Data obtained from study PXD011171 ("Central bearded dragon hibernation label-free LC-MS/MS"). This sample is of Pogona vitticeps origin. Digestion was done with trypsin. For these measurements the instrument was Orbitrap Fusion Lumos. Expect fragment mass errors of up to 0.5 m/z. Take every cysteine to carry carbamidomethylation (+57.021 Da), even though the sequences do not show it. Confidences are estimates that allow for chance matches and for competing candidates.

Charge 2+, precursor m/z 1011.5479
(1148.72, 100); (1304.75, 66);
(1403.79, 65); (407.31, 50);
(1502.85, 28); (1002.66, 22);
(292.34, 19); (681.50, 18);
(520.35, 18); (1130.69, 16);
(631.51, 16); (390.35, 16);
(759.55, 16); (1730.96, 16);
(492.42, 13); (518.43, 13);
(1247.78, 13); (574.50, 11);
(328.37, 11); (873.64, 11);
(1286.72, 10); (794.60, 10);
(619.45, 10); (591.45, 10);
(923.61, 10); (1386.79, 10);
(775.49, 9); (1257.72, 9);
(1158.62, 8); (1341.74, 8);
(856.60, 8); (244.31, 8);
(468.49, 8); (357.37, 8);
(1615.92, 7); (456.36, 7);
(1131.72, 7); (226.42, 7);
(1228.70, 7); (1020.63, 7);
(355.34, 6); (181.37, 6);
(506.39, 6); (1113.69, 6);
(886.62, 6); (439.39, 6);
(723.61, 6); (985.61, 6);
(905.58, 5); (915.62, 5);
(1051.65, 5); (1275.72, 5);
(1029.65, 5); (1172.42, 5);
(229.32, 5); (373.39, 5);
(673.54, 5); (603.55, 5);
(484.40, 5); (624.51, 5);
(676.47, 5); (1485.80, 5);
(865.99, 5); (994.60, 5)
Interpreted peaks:
mz,ion
292.34,b_2
373.39,y_3-NH3
390.35,y_3
407.31,b_3
492.42,a_4
518.43,y_4
520.35,b_4
591.45,a_5
619.45,b_5
624.51,y_10^2+
681.50,y_5
775.49,b_7
794.60,y_6
856.60,b_8-H2O
905.58,y_7-H2O
923.61,y_7
1002.66,prec-H2O^2+
1051.65,y_8
1130.69,y_9-H2O
1148.72,y_9
1228.70,b_11
1247.78,y_10
1304.75,y_11
1341.74,b_12
1386.79,y_12-NH3
1403.79,y_12
1502.85,y_13
1730.96,y_15
Sequence: YQDLVVGVPKEIYKNEK (firm, 99%)
PTMs: none
Error: -1.0 ppm
Bond coverage: 13 of 16
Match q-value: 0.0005
From protein: proton-translocating NAD(P)(+) transhydrogenase (LOC110077267, A0A6J0TE31)
Protein positions: 50-66
Protein's organism: Pogona vitticeps